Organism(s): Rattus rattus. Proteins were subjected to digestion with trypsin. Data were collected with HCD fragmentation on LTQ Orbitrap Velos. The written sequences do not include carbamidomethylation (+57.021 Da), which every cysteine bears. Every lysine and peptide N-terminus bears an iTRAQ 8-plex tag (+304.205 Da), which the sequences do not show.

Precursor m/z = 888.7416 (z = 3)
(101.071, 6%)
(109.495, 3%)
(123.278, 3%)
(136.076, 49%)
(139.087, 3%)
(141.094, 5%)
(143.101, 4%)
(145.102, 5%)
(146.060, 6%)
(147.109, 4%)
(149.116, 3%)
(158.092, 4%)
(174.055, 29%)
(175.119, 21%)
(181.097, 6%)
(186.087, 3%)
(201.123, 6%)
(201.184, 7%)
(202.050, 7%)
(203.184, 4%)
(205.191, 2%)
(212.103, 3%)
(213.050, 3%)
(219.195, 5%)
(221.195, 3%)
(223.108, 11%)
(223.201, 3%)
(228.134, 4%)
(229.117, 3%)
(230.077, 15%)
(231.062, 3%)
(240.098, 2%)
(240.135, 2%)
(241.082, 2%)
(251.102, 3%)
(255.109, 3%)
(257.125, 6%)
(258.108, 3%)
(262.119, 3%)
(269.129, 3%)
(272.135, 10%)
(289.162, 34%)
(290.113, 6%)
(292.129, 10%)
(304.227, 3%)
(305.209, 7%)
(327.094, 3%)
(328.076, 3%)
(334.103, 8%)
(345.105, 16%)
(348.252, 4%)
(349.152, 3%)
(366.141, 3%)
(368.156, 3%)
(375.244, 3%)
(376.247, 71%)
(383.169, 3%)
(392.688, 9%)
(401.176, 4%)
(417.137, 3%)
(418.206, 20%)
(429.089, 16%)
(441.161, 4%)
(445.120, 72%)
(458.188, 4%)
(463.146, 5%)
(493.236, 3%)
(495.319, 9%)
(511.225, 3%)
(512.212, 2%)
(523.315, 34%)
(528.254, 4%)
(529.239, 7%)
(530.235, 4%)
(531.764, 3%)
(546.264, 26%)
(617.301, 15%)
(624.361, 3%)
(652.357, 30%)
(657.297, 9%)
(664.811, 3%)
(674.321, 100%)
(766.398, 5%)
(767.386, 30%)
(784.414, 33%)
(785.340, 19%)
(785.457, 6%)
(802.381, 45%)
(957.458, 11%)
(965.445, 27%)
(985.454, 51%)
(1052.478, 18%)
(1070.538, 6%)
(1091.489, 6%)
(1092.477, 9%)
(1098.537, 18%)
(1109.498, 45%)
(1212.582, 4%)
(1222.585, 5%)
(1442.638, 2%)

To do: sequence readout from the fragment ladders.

The precursor at m/z 888.7416 with charge 3+ has a neutral mass of 2663.203 Da.

With water plus a proton (19.018) as the starting point, the y ladder from the C-terminus reads:
y1 175.119: +156.101 = R
y2 289.162: +114.043 = N
y3 418.206: +129.044 = E
y4 546.264: +128.058 = Q
y5 617.301: +71.037 = A
y6 674.321: +57.020 = G
y7 802.381: +128.060 = Q
y8 965.445: +163.064 = Y
y9 1052.478: +87.033 = S
y10 1109.498: +57.020 = G
y11 1222.585: +113.087 = L/I
The gap from the last y ion to the whole peptide (MH+) is 1441.63, which corresponds to a gap, not read here

The b ladder begins at 1.007 (a proton) and is read from the N-terminus:
b1 376.247: +375.240 = A with the terminal +304.21
b2 523.315: +147.068 = F
b3 652.357: +129.042 = E
b4 767.386: +115.029 = D
b 985.454: +218.068 = a mass that would fit A + M(+15.99), or M + S
b 1098.537: +113.083 = L/I
b 1212.582: +114.045 = N
b 1442.638: +230.056 = maybe D + D

Partial sequence: AFED<218.068>LN<230.056>LGSYQGAQENR. Any L could be I.

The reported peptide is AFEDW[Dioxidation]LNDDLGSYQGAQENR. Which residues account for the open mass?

The gap of 218.068 is W[Dioxidation], calculated 218.069.
The gap of 230.056 is DD, calculated 230.054.
Calculated mass 2663.204 Da; observed 2663.203 Da.

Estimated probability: 90%
Fragment assignments: 101.071 (Q immonium), 136.076 (Y immonium), 158.092 (y1-NH3), 175.119 (y1), 186.087 (internal QG), 201.123 (internal DL-CO), 223.108 (internal SY-CO), 228.134 (internal LN), 229.117 (internal DL), 230.077 (internal ND), 231.062 (internal DD), 240.098 (internal QE-H2O), 251.102 (internal SY), 257.125 (internal QGA), 258.108 (internal QE), 272.135 (y2-NH3), 289.162 (y2), 292.129 (internal YQ), 305.209 (intact tag), 334.103 (internal DW[Dioxidation]), 345.105 (internal NDD), 348.252 (a1), 349.152 (internal YQG), 376.247 (b1), 392.688 (y7-H2O^2+), 401.176 (y3-NH3), 418.206 (y3), 458.188 (internal LNDD), 463.146 (internal EDW[Dioxidation]), 495.319 (a2), 523.315 (b2), 528.254 (y4-H2O), 529.239 (y4-NH3), 530.235 (y4-NH3 13C), 546.264 (y4), 617.301 (y5), 624.361 (a3), 652.357 (b3), 657.297 (y6-NH3), 674.321 (y6), 767.386 (b4), 802.381 (y7), 957.458 (a5), 965.445 (y8), 985.454 (b5), 1052.478 (y9), 1070.538 (a6), 1091.489 (y10-H2O), 1092.477 (y10-NH3), 1098.537 (b6), 1109.498 (y10), 1212.582 (b7), 1222.585 (y11), 1442.638 (b9)